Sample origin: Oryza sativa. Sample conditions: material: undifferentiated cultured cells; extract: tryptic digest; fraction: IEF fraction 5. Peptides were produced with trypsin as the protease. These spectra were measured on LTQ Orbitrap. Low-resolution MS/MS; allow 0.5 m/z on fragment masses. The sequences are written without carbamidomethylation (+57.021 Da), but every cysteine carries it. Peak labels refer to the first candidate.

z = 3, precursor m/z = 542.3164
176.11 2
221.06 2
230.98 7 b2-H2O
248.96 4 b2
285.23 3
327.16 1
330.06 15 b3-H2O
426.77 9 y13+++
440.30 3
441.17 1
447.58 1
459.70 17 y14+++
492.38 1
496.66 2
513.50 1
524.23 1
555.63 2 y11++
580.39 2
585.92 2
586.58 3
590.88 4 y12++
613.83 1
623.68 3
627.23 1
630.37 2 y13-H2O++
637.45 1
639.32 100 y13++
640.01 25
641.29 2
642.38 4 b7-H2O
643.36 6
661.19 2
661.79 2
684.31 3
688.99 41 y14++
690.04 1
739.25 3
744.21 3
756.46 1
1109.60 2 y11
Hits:
- FTVPASGAGSLHVLLR	good, 90%
PTMs: none
Formula: C74H121N21O20
Intensity explained: 72%
Bond coverage: 4 of 15
Neutral mass: 1623.927 Da